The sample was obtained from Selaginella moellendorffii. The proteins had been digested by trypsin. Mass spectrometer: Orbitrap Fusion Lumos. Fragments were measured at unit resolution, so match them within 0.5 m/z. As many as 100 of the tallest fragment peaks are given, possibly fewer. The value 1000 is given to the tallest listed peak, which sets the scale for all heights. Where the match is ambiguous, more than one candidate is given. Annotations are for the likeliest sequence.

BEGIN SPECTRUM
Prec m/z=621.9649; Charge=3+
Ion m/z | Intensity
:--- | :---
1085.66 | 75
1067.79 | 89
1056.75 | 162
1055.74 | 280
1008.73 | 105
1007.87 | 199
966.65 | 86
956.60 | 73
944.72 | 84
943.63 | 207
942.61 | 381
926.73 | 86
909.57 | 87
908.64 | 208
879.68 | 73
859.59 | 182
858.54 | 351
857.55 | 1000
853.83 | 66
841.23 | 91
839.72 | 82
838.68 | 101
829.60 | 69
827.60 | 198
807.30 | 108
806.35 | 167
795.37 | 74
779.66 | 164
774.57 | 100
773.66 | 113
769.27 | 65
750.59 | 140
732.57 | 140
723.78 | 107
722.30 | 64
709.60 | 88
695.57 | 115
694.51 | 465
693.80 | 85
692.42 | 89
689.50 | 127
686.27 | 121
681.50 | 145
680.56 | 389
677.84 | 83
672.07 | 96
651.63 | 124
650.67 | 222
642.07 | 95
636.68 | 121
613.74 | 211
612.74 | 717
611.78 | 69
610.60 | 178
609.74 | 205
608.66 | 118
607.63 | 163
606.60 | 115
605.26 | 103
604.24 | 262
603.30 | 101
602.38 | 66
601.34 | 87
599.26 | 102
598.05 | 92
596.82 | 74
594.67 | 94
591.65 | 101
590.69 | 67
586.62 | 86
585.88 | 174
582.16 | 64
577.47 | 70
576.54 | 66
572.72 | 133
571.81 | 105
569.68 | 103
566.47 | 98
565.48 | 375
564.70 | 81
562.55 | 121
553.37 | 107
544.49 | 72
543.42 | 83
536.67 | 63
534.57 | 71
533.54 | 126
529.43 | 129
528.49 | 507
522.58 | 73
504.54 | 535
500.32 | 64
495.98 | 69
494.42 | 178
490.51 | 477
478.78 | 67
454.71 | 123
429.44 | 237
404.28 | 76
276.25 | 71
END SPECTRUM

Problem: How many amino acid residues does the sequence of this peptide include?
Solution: Peptide length = 14 residues.

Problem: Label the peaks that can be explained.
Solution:
276.25 b2
494.42 y3
504.54 b8^2 or b4
543.42 y8^2
565.48 y4
566.47 y4 13C
607.63 y9^2
650.67 b10^2
686.27 b11^2
694.51 y5
695.57 y5 13C
750.59 b12^2
779.66 b6
857.55 y6
858.54 y6 13C
908.64 b7
909.57 b7 13C
956.60 y7
1085.66 y8

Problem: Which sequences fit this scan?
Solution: FKDIFQEVYEAEW(+31.99)K
Posterior probability: 0.90
Alternative assignments: none

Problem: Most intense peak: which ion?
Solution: For m/z 857.55, the assignment is y6: the last 6 residues (YEAEWK), charge 1+.